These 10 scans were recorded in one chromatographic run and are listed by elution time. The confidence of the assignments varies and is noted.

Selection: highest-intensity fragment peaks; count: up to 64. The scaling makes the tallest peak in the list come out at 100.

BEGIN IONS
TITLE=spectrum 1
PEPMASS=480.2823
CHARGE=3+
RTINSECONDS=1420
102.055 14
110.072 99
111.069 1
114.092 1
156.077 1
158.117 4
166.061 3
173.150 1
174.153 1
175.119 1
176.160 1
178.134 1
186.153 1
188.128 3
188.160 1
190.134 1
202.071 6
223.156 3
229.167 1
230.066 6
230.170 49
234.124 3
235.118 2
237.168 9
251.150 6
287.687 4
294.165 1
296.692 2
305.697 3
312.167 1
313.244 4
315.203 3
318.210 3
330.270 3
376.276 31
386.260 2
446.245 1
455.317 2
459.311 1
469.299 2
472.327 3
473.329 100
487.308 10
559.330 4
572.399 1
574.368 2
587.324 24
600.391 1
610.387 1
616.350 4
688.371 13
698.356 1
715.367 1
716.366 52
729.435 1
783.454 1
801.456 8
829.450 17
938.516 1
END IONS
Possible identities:
- [TMT6plex]-EK[Succinyl]ELHPK[TMT6plex] (prob. 0.90)
Source protein: NADH dehydrogenase [ubiquinone] flavoprotein 3, mitochondrial (Ndufv3, Q8BK30) | Organism: Mus musculus
Peak identities: y2 = 473.33 | immonium H = 110.07 | b3 = 716.37 | intact tag = 230.17 | y1 = 376.28 | b2 = 587.32 | b4 = 829.45 | immonium E = 102.06 | a3 = 688.37 | y2 2+ = 237.17 | a4 = 801.46 | LH internal = 251.15 | a2 = 559.33 | y3 2+ = 305.70 | LH-CO internal = 223.16 | HP internal = 235.12 | y2-H2O = 455.32 | b2 2+ = 294.17 | y3 = 610.39 | b3-H2O = 698.36

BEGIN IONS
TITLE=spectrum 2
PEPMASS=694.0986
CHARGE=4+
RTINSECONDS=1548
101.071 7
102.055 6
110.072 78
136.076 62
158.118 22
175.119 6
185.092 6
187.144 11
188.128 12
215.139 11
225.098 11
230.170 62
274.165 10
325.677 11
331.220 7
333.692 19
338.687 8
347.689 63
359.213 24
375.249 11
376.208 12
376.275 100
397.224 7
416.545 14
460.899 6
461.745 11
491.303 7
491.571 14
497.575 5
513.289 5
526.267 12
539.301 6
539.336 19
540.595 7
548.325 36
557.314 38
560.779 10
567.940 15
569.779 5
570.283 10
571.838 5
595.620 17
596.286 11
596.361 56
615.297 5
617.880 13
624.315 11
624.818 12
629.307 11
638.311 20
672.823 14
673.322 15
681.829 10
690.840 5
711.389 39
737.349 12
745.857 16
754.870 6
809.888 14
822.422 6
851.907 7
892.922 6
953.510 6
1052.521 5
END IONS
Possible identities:
- [TMT6plex]-EPTHVEESHSQQTTLEDGYK[TMT6plex] (prob. 0.75)
Peak identities: y1 = 376.28 | immonium H = 110.07 | b4 2+ = 347.69 | intact tag = 230.17 | immonium Y = 136.08 | y3 = 596.36 | y4 = 711.39 | b3 = 557.31 | b1 = 359.21 | b9 2+ = 638.31 | y2 = 539.34 | b11 2+ = 745.86 | b10-H2O 2+ isotope = 673.32 | b10-H2O 2+ = 672.82 | b12 2+ = 809.89 | b11-NH3 2+ = 737.35 | b7 2+ = 526.27 | TL-CO internal = 187.14 | SH internal = 225.10 | b6 2+ = 461.75 | TL internal = 215.14 | b9-H2O 2+ = 629.31 | b10 2+ = 681.83 | b8-H2O 2+ = 560.78 | b4-H2O 2+ = 338.69 | immonium Q = 101.07 | b5 2+ = 397.22 | a1 = 331.22 | y5-H2O = 822.42 | y6 = 953.51 | immonium E = 102.06 | b3-H2O = 539.30 | b8 2+ = 569.78 | b11 3+ = 497.58

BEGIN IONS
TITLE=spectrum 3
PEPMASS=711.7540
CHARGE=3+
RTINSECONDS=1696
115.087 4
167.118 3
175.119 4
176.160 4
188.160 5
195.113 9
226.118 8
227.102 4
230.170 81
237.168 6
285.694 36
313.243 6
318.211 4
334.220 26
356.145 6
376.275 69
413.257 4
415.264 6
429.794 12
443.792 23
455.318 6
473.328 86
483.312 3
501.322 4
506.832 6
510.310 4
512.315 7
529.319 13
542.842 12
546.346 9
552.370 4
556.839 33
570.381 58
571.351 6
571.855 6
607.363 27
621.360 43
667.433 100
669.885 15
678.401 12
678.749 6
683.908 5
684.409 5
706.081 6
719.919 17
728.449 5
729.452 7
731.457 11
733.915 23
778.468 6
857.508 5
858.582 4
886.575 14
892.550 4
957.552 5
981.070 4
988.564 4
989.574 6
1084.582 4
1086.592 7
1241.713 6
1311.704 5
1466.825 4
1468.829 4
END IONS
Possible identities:
- [TMT6plex]-AK[Succinyl]K[TMT6plex]PEEPQPPPK[TMT6plex] (prob. 0.90)
Source protein: Titin (Ttn, A2ASS6) | Organism: Mus musculus
Peak identities: y4 = 667.43 | y2 = 473.33 | intact tag = 230.17 | y1 = 376.28 | y3 = 570.38 | b6 2+ = 621.36 | y3 2+ = 285.69 | b5 2+ = 556.84 | y4 2+ = 334.22 | b3 2+ = 443.79 | b8 2+ = 733.92 | b7 2+ = 669.89 | b3 = 886.58 | b2 = 529.32 | PP internal = 195.11 | PQ internal = 226.12 | y5-NH3 = 778.47 | PEE internal = 356.15 | b6 = 1241.71 | y2 2+ = 237.17 | y2-H2O = 455.32 | precursor-NH3 3+ = 706.08 | a3 = 858.58 | y6 = 892.55 | b8 = 1466.83 | a2 = 501.32 | y3-H2O = 552.37 | PE internal = 227.10 | b4-H2O 2+ = 483.31 | PP-CO internal = 167.12

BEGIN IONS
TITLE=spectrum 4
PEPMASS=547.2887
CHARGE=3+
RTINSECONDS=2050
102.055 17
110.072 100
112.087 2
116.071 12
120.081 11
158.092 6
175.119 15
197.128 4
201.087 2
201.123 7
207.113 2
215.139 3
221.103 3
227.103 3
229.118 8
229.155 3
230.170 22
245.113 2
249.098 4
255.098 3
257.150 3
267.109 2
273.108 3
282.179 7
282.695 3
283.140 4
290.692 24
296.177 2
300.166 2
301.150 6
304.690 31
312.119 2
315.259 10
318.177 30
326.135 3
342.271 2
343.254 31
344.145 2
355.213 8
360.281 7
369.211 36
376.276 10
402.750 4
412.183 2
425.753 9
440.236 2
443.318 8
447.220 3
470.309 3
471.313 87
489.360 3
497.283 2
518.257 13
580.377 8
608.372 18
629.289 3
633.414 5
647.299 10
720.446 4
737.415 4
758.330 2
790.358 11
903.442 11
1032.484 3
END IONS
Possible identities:
- [TMT6plex]-IQHELE[Methyl]EAEE[Methyl]R (prob. 0.45)
- [TMT6plex]-LQHELE[Methyl]EAEE[Methyl]R (prob. 0.45)
The sequence fits with Ile and with Leu.
Peak identities for the leading candidate: immonium H = 110.07 | b2 = 471.31 | b4 2+ = 369.21 | b3 2+ = 304.69 | b1 = 343.25 | y2 = 318.18 | intact tag = 230.17 | b3 = 608.37 | immonium E = 102.06 | y1 = 175.12 | y4 = 518.26 | y7 = 903.44 | y6 = 790.36 | a1 = 315.26 | y5 = 647.30 | b5 2+ = 425.75 | a2 = 443.32 | a3 = 580.38 | y1-NH3 = 158.09 | y2-NH3 = 301.15 | b4 = 737.42 | HE-H2O internal = 249.10 | E[Methyl]E-H2O internal = 255.10 | y5-H2O = 629.29 | LE[Methyl]-CO internal = 229.16 | E[Methyl]E internal = 273.11 | y8 = 1032.48 | LE[Methyl] internal = 257.15 | y3 = 447.22 | E[Methyl]EA-H2O internal = 326.14 | immonium R-NH3 = 112.09 | EA internal = 201.09 | E[Methyl]EA internal = 344.15 | y2-H2O = 300.17 | b3-NH3 2+ = 296.18 | HE internal = 267.11 | b6 2+ = 497.28 | E[Methyl]E-CO internal = 245.11

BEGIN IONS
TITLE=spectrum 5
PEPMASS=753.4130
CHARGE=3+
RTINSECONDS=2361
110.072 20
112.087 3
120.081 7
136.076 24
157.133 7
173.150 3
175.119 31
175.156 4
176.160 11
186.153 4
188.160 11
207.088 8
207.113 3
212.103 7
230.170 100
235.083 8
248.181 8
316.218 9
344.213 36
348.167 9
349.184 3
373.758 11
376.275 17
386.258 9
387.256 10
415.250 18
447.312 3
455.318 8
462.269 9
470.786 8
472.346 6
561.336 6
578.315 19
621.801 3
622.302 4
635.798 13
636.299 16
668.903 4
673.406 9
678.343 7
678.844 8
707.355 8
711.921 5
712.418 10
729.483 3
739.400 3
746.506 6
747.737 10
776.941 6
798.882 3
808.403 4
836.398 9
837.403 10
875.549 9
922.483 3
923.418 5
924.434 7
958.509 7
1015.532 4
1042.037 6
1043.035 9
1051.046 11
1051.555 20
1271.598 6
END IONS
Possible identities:
- [TMT6plex]-NAYEESLD[Dehydrated]HLETLK[TMT6plex]R (prob. 0.85)
Source protein: Myosin-1 (Myh1, Q5SX40) | Organism: Mus musculus
Peak identities: intact tag = 230.17 | b1 = 344.21 | y1 = 175.12 | immonium Y = 136.08 | immonium H = 110.07 | b3 = 578.32 | b2 = 415.25 | b9 2+ isotope = 636.30 | b9 2+ = 635.80 | y4 2+ = 373.76 | a2 = 387.26 | precursor-NH3 3+ = 747.74 | b5 isotope = 837.40 | b5 = 836.40 | a1 = 316.22 | LD[Dehydrated]H internal = 348.17 | y5 = 875.55 | b4 = 707.36 | y4 = 746.51 | y10 2+ = 711.92 | a5 = 808.40 | immonium R-NH3 = 112.09 | y13 2+ = 922.48 | y4-NH3 = 729.48

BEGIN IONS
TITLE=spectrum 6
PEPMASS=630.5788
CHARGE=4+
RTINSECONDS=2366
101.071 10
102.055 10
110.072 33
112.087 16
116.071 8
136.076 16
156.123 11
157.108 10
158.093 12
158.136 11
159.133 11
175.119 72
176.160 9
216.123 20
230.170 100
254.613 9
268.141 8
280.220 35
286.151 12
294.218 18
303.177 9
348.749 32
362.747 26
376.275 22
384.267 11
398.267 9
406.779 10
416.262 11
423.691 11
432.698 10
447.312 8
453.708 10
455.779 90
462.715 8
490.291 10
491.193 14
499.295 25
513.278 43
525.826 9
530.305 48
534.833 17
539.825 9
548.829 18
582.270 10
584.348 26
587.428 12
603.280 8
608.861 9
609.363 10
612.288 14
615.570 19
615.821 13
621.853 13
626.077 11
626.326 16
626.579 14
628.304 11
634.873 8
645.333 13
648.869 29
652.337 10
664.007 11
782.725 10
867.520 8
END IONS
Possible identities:
- [TMT6plex]-K[TMT6plex]HADSVAELGEQIDNLQR plus a calcium ion in place of two protons (+37.947 Da), site not determined (prob. 0.90)
Peak identities: intact tag = 230.17 | b4 2+ = 455.78 | y1 = 175.12 | y4 = 530.31 | y4-NH3 = 513.28 | immonium H = 110.07 | b8 2+ = 648.87 | b7 2+ = 584.35 | b2 2+ = 362.75 | b5 2+ = 499.30 | b6 2+ = 548.83 | b1 2+ = 294.22 | immonium R-NH3 = 112.09 | precursor-NH3 4+ = 626.33 | y10 2+ = 612.29 | precursor-NH3 4+ isotope = 626.58 | y5 = 645.33 | y1-NH3 = 158.09 | b1 = 587.43 | y2-NH3 = 286.15 | b14 3+ = 664.01 | y3 = 416.26 | y5-NH3 = 628.30 | precursor-H2O 4+ = 626.08 | immonium Q = 101.07 | y1-H2O = 157.11 | immonium E = 102.06 | b5-H2O 2+ = 490.29 | b3 2+ = 398.27 | y2 = 303.18 | b6-H2O 2+ = 539.83 | y10-H2O 2+ = 603.28

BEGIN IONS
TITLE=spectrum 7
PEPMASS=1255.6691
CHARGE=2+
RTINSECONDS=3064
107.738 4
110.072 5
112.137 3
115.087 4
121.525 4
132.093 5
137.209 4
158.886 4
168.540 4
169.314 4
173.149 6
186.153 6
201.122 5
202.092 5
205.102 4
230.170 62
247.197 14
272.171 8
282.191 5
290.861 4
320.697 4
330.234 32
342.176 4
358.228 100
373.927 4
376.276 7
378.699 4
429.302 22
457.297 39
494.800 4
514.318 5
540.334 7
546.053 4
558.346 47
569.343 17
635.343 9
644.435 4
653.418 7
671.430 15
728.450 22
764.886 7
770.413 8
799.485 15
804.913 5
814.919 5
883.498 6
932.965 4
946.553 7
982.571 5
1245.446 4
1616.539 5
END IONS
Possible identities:
- [TMT6plex]-QVTLGAFGHEEEVISNPLSPR with an M+1 precursor (prob. 0.99)
Source protein: Phosphorylase b kinase regulatory subunit beta (Phkb, Q7TSH2) | Organism: Mus musculus
Peak identities: b1 = 358.23 | intact tag = 230.17 | b3 = 558.35 | b2 = 457.30 | a1 = 330.23 | b5 = 728.45 | a2 = 429.30 | y5 = 569.34 | b4 = 671.43 | b6 = 799.49 | b10 2+ = 635.34 | y2 = 272.17 | y7 = 770.41 | b3-H2O = 540.33 | b7 = 946.55 | b4-H2O = 653.42 | y8 = 883.50 | y9 = 982.57 | immonium H = 110.07 | VT internal = 201.12 | b13-H2O 2+ = 804.91 | y3-NH3 = 342.18

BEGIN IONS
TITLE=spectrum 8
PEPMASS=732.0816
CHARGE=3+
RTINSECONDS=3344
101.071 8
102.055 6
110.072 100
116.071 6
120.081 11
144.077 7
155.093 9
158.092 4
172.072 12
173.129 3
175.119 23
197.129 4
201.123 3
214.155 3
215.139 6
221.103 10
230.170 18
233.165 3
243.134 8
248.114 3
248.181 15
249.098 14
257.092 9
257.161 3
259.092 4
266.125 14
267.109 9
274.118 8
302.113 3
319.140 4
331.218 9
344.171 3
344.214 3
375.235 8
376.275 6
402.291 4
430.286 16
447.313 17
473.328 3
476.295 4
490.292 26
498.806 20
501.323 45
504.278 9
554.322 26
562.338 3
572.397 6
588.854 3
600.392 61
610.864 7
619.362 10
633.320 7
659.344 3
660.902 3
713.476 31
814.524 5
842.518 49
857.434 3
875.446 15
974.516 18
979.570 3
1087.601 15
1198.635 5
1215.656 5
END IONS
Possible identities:
- [TMT6plex]-TVAVLEHQLVE[Methyl]VEETVR (prob. 0.85)
Source protein: Tripartite motif-containing protein 72 (Trim72, Q1XH17) | Organism: Mus musculus
Peak identities: immonium H = 110.07 | b4 = 600.39 | b6 = 842.52 | b3 = 501.32 | b5 = 713.48 | b7 2+ = 490.29 | b8 2+ = 554.32 | y1 = 175.12 | intact tag = 230.17 | y8 = 974.52 | b2 = 430.29 | y7 = 875.45 | y9 = 1087.60 | HQ internal = 266.13 | EH-H2O internal = 249.10 | y4 = 504.28 | b1 = 331.22 | EH internal = 267.11 | immonium Q = 101.07 | LE internal = 243.13 | y3 = 375.24 | y5 = 633.32 | b9 2+ = 610.86 | LE-CO internal = 215.14 | immonium E = 102.06 | a4 = 572.40 | y10-NH3 = 1198.64 | y10 = 1215.66 | a6 = 814.52 | y1-NH3 = 158.09 | EE internal = 259.09 | a2 = 402.29 | TV internal = 201.12 | TV-CO internal = 173.13 | a3 = 473.33 | y2-NH3 = 257.16 | b7 = 979.57 | y7-H2O = 857.43

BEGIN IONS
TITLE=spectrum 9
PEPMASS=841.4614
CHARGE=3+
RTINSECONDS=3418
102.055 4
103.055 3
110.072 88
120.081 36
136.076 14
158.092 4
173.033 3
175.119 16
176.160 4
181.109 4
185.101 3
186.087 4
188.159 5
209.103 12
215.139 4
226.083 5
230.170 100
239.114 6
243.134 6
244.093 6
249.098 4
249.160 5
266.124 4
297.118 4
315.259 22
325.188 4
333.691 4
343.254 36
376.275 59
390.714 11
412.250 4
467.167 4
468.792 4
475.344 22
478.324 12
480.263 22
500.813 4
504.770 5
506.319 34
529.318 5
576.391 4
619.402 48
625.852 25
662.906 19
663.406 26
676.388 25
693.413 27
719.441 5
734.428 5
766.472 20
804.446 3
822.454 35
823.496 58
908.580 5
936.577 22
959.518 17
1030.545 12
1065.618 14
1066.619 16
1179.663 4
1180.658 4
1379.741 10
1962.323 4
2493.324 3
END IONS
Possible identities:
- [TMT6plex]-LYLFGLENAELAHEW[Dioxidation]VK[TMT6plex] (prob. 0.90)
Source protein: Arf-GAP with Rho-GAP domain, ANK repeat and PH domain-containing protein 1 (Arap1, Q4LDD4) | Organism: Mus musculus
Peak identities: intact tag = 230.17 | immonium H = 110.07 | y1 = 376.28 | b5 = 823.50 | b3 = 619.40 | b1 = 343.25 | immonium F = 120.08 | y4 = 822.45 | b2 = 506.32 | y3 = 693.41 | y3-NH3 = 676.39 | y5 2+ = 480.26 | y2 = 475.34 | b6 = 936.58 | a1 = 315.26 | b4 = 766.47 | y5 = 959.52 | b7 isotope = 1066.62 | b7 = 1065.62 | immonium Y = 136.08 | y6 = 1030.55 | a2 = 478.32 | AH internal = 209.10 | b10 = 1379.74 | EN internal = 244.09 | LE internal = 243.13 | a6 = 908.58 | EN-H2O internal = 226.08 | immonium E = 102.06 | AH-CO internal = 181.11 | NA-CO internal = 158.09 | LE-CO internal = 215.14 | b8 isotope = 1180.66 | NA internal = 186.09 | b8 = 1179.66 | y4-H2O = 804.45

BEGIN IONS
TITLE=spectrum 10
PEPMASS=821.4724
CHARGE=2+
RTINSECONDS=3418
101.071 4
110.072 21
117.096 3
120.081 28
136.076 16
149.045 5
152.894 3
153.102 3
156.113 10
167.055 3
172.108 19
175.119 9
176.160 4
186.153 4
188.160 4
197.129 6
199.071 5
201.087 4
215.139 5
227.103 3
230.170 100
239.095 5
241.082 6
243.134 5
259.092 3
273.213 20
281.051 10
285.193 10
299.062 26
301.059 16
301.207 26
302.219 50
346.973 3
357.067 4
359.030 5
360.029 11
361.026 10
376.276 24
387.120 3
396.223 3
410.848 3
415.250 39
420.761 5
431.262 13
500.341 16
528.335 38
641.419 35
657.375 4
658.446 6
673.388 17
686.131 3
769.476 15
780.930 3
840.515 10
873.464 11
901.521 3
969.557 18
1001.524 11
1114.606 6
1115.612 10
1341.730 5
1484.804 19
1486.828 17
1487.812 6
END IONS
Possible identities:
- [TMT6plex]-ANLLQAEVE[Methyl]E[Methyl]LR (prob. 0.70)
- [TMT6plex]-ANLLQAEVE[Methyl]ELR[Methyl] (prob. 0.20)
The fragments leave the site open.
Source protein: Myosin-3 (Myh3, P13541) | Organism: Mus musculus
Peak identities for the leading candidate: intact tag = 230.17 | b2 = 415.25 | b3 = 528.34 | b4 = 641.42 | b1 = 301.21 | a1 = 273.21 | b7 = 969.56 | y5 = 673.39 | a3 = 500.34 | b5 = 769.48 | y3 = 431.26 | y8 = 1001.52 | y7 = 873.46 | b6 = 840.52 | y1 = 175.12 | y9 = 1114.61 | y11 = 1341.73 | immonium Q = 101.07

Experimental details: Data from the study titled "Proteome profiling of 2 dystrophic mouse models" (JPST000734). Sample origin: Mus musculus. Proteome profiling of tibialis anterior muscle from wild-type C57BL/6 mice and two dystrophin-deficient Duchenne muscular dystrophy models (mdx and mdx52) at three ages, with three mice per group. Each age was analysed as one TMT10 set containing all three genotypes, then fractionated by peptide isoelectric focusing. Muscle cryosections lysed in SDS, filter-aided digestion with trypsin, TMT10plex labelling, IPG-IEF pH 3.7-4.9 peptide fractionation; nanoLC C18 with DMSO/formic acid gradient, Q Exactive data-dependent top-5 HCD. Recorded for this sample: strain: C57BL/6 background; material: tibialis anterior muscle; health: mixed: healthy and Duchenne muscular dystrophy models; multiplexed genotypes: wild type, mdx, mdx52 (3 mice each); fraction: IEF fraction 68. Enzyme: trypsin. The mass spectrometer used was Q Exactive, with HCD as the fragmentation method.